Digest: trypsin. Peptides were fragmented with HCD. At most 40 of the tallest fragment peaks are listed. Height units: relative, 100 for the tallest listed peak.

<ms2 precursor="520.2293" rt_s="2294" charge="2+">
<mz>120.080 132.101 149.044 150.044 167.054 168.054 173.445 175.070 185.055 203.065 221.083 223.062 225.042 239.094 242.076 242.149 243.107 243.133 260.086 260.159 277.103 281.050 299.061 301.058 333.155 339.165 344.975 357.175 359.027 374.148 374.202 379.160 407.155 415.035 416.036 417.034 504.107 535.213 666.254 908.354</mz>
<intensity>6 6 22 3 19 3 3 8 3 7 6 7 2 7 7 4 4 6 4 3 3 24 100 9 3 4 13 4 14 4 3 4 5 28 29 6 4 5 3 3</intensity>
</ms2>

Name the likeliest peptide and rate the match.
DSGFQMNQL
How sure: confident, 99%
Runners-up: none in contention

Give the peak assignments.
imm. F at 120.080, y1 at 132.101, a2 at 175.070, b2-H2O at 185.055, b2 at 203.065, b3-H2O at 242.076, y2-H2O at 242.149, y2-NH3 at 243.133, b3 at 260.086, y2 at 260.159, y3-NH3 at 357.175, y3 at 374.202, a4 at 379.160, b4 at 407.155, b5 at 535.213, b6 at 666.254, b8 at 908.354

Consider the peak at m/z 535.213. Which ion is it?
m/z 535.213 is assigned as b5, that is, the first 5 residues (DSGFQ), charge 1+.

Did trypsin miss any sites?
None were missed.

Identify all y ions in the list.
y1, y2 and y3.